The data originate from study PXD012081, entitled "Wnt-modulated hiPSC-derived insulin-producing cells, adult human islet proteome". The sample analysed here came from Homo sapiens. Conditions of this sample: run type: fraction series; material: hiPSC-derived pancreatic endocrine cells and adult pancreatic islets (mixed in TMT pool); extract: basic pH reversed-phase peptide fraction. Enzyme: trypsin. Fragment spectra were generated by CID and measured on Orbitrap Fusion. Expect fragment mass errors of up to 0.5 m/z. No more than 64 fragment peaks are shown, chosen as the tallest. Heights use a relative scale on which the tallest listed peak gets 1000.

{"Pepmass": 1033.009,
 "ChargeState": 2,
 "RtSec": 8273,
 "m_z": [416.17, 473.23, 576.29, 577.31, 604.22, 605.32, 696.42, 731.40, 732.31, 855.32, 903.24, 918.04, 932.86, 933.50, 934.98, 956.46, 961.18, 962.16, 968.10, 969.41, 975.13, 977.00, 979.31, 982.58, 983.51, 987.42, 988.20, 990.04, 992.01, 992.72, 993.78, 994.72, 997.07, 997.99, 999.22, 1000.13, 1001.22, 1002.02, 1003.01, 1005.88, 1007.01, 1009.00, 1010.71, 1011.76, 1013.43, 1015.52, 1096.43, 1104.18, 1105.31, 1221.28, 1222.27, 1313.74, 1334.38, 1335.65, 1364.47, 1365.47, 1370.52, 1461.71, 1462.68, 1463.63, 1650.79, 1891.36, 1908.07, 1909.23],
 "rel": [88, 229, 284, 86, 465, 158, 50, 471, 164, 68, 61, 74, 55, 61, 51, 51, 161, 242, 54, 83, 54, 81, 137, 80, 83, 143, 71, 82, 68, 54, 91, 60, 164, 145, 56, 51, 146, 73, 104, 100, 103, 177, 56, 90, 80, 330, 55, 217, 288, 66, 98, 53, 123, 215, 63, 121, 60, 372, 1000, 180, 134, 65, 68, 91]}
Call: [+229.1629]-GEGMPPYPYLPGIC[+57.0215]ER - 99%
PTMs: a TMT 6/10/11-plex tag on the N-terminus and carbamidomethylation on C14 | Share of listed intensity explained: 29% | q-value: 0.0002 | Protein match: Anaphase-promoting complex subunit 1 (ANAPC1, Q9H1A4) | Position in protein: 854-869 | Protein's organism: Homo sapiens
What each peak is:
* 416.17 = b2
* 473.23 = b3
* 576.29 = a4
* 604.22 = b4
* 605.32 = b4 M+1
* 731.40 = y6 or y12^2+
* 933.50 = a7
* 961.18 = b7
* 1221.28 = b9
* 1334.38 = b10
* 1364.47 = y11
* 1461.71 = y12